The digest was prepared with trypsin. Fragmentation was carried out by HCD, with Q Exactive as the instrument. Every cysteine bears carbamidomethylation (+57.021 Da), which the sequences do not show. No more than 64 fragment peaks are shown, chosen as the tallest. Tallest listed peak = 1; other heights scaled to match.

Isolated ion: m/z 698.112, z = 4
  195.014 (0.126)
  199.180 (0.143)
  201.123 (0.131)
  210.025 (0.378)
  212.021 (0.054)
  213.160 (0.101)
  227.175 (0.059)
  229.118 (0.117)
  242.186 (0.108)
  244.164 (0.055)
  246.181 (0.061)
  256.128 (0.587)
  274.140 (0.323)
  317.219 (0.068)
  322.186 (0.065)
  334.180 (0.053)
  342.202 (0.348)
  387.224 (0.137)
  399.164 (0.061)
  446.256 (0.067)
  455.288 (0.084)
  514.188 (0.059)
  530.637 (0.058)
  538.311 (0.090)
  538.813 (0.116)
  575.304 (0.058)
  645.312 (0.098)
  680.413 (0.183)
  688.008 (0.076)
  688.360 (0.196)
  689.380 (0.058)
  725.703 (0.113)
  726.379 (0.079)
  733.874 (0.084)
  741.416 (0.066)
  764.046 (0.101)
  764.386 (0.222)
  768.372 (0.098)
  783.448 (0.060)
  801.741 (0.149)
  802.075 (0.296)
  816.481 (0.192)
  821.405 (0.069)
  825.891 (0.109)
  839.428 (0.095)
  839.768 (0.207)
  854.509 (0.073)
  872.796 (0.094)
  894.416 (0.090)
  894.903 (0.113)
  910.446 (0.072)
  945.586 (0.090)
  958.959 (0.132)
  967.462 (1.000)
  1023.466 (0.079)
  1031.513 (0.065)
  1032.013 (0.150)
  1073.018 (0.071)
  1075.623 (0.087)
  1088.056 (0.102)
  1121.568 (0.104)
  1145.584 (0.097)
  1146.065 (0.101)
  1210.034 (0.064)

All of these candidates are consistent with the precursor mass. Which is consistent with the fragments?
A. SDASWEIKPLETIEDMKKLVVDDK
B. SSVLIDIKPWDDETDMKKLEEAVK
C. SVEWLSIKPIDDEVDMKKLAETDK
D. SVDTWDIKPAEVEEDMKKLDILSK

B, i.e. SSVLIDIKPWDDETDMKKLEEAVK. Totals of matched b and y ions: 4 for A, 19 for B, 2 for C and 0 for D.

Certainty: near certain
Annotation:
199.180,internal LI-CO
201.123,internal ID-CO
213.160,internal VL
227.175,internal LI
229.118,internal ID
242.186,internal IK
246.181,y2
256.128,b3-H2O
274.140,b3
317.219,y3
342.202,internal LID
387.224,b4
399.164,internal PWD
446.256,y4
455.288,internal LIDI
538.311,y9++
538.813,y9++ isotope
575.304,y5
645.312,y16+++
688.008,y17+++
725.703,y18+++
764.046,y19+++
764.386,y19+++ isotope
801.741,y20+++
802.075,y20+++ isotope
816.481,y7
825.891,y14++
839.428,y21+++
839.768,y21+++ isotope
958.959,y16-NH3++
967.462,y16++
1031.513,y17++
1032.013,y17++ isotope
1075.623,y9
1088.056,y18++